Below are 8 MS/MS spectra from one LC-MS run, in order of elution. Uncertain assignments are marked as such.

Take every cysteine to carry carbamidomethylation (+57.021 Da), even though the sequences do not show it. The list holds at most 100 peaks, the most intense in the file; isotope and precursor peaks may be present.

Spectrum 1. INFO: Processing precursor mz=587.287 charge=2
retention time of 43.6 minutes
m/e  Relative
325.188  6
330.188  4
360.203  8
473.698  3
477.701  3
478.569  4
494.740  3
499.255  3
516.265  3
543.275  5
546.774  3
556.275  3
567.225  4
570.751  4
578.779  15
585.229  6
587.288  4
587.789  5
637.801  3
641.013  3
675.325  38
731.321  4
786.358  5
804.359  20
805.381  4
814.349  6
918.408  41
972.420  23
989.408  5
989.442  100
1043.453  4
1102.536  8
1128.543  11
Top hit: AIANED[Dehydrated]AFNAR
P(correct): 80%
Next best: another sequence or form (confidence 20%)
Peak labels:
360.203 y3+
675.325 y6+
804.359 y7+
918.408 y8+
989.442 y9+
1102.536 y10+
499.255 b5+
786.358 y7-H2O+
972.420 y9-NH3+
578.779 p-NH3++
587.288 p++
587.789 p++ 13C

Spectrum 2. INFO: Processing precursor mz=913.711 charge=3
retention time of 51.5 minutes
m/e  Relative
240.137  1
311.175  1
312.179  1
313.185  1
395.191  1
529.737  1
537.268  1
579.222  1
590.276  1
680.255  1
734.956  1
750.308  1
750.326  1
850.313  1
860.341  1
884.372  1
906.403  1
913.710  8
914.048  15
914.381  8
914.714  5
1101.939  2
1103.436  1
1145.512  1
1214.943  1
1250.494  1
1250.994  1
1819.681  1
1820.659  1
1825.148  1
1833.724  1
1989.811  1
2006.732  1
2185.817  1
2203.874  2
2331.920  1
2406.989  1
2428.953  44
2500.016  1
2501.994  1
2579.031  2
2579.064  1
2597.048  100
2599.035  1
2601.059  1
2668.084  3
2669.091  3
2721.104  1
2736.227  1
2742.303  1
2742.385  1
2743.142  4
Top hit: AAPAPEPVADVCSDSDNDGVCDNVDK, carrying a sodium ion in place of a proton (+21.982 Da) at an undetermined site
P(correct): 40%
Next best: another sequence or form (confidence 60%)
Peak labels:
590.276 y5+
750.308 y6+
906.403 y8+
579.222 y10++
680.255 y12++
1820.659 y16+
2006.732 y18+
1101.939 y20++
2331.920 y21+
2428.953 y22+
2500.016 y23+
1250.494 y23++
2597.048 y24+
2668.084 y25+
240.137 b3+
311.175 b4+
537.268 b6+
1833.724 b18+
1989.811 b20+
2185.817 y20-NH3+
2579.031 y24-H2O+
913.710 p+++
395.191 int PAPE
914.048 p+++ 13C
914.381 p+++ 13C2
914.714 p+++ 13C3
1250.994 y23++ 13C
2669.091 y25+ 13C

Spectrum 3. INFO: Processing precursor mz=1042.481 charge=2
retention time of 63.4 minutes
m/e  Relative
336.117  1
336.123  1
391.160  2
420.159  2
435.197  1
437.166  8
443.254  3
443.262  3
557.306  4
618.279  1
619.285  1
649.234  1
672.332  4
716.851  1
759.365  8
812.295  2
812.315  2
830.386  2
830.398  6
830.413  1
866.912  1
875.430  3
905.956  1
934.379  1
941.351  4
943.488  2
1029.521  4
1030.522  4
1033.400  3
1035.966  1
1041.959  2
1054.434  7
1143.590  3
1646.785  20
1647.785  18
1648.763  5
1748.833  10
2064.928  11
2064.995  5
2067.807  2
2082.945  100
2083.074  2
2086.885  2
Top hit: DGYTPDYEISLASN[Deamidated]NPQAK
P(correct): 95%
Next best: DGYTPDYEISLASNN[Deamidated]PQAK (confidence 5%)
The peaks do not settle the modification site.
Theoretical neutral mass: 2082.9382 Da
Peak labels, assuming the first:
443.262 y4+
557.306 y5+
672.332 y6+
759.365 y7+
830.398 y8+
943.488 y9+
1143.590 y11+
1748.833 y16+
336.117 b3+
437.166 b4+
649.234 b6+
812.315 b7+
941.351 b8+
1054.434 b9+
618.279 int PDYEI

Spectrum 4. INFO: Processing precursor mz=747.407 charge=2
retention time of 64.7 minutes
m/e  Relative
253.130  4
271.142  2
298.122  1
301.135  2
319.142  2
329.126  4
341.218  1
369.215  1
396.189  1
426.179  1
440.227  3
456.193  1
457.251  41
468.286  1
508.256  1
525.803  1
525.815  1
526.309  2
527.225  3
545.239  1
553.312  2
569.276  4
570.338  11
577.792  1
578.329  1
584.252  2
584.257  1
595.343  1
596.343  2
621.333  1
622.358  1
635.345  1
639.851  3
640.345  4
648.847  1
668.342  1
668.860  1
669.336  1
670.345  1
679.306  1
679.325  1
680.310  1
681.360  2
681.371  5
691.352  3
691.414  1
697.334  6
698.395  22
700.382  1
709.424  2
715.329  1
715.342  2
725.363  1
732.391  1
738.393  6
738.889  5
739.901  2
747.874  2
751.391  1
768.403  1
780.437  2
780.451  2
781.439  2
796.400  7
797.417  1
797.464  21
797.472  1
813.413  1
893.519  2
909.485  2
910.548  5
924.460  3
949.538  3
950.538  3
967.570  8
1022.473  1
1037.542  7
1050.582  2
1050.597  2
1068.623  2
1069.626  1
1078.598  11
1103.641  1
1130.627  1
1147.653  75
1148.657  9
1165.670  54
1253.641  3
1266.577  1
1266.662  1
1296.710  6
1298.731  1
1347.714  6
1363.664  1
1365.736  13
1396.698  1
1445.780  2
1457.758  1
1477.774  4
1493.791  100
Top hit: AGS[Dehydrated]MPTGLVQIPNAR
P(correct): 75%
Next best: AGSMPT[Dehydrated]GLVQIPNAR (confidence 10%)
The peaks do not settle the modification site.
Peak labels, assuming the first:
457.251 y4+
570.338 y5+
698.395 y6+
797.464 y7+
910.548 y8+
967.570 y9+
1068.623 y10+
1165.670 y11+
1296.710 y12+
1365.736 y13+
329.126 b4+
426.179 b5+
527.225 b6+
584.252 b7+
697.334 b8+
796.400 b9+
924.460 b10+
1037.542 b11+
440.227 y4-NH3+
553.312 y5-NH3+
681.371 y6-NH3+
780.437 y7-NH3+
893.519 y8-NH3+
1050.597 y10-H2O+
525.803 y10-H2O++
1147.653 y11-H2O+
639.851 y12-H2O++
640.345 y12-NH3++
1347.714 y13-H2O+
679.325 b8-H2O+
301.135 a4+
669.336 a8+
768.403 a9+
738.393 p-H2O++
1493.791 p+
298.122 int S[Dehydrated]MP
341.218 int LVQ
369.215 int PTGL
468.286 int PTGLV
596.343 int PTGLVQ
670.345 a8+ 13C
738.889 p-H2O++ 13C
1069.626 y10+ 13C
1148.657 y11-H2O+ 13C

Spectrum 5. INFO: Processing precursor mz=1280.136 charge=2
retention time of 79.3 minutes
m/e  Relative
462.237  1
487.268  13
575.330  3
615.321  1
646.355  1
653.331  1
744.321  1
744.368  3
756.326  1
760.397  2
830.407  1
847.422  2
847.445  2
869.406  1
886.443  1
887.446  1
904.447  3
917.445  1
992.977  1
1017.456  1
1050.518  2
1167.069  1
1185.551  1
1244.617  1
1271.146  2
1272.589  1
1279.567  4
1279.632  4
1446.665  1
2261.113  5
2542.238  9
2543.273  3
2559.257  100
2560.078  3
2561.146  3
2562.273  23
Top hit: unidentified

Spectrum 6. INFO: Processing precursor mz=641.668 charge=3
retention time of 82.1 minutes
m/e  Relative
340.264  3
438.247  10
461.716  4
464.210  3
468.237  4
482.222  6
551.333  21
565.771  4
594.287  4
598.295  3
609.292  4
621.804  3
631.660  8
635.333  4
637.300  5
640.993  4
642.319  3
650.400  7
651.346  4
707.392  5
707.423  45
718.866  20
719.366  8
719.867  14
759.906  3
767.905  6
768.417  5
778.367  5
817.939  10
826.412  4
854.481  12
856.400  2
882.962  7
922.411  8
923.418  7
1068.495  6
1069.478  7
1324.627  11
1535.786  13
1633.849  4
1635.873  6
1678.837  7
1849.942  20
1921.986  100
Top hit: ASEVVIGGANFFGVLGHPK with an aluminium ion in place of three protons (+23.958 Da) (unlocalised)
P(correct): 40%
Next best: another sequence or form (confidence 60%)
Peak labels:
438.247 y4+
551.333 y5+
650.400 y6+
707.423 y7+
854.481 y8+
707.392 y14++
882.962 y17++
922.411 b10+
1069.478 b11+
923.418 b10+ 13C

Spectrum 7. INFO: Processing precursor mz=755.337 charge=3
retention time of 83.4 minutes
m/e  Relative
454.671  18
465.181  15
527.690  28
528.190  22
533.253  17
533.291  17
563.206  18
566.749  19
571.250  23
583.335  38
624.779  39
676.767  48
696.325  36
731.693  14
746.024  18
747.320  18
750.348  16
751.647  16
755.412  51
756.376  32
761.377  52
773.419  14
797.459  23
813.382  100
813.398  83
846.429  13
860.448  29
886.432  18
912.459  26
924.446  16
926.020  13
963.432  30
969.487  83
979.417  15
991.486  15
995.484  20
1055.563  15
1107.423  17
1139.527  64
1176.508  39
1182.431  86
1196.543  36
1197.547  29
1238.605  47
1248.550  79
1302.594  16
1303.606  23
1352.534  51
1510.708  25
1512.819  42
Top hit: DN[Ammonia-loss]GHQGEWM[Oxidation]AGLGVGFNFGGSK
P(correct): 25%
Next best: DNGHQ[Ammonia-loss]GEWM[Oxidation]AGLGVGFNFGGSK (confidence 10%); another sequence or form (confidence 65%)
The peaks do not settle the modification site.
Peak labels, assuming the first:
813.382 y8+
912.459 y9+
969.487 y10+
527.690 b9++
563.206 b10++
1182.431 b11+
1352.534 b13+
676.767 b13++
528.190 b9++ 13C

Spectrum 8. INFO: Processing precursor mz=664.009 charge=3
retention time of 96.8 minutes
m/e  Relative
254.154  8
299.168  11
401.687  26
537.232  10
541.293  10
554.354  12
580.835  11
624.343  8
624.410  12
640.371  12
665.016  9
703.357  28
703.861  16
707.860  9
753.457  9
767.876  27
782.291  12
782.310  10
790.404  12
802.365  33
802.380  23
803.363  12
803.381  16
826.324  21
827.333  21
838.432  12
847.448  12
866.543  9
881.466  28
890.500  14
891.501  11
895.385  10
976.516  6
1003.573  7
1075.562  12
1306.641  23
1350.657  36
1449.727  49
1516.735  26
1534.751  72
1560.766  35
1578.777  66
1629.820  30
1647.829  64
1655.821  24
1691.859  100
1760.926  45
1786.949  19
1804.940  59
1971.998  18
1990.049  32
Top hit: not identified

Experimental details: The protease here was trypsin. Analysis was carried out on timsTOF HT.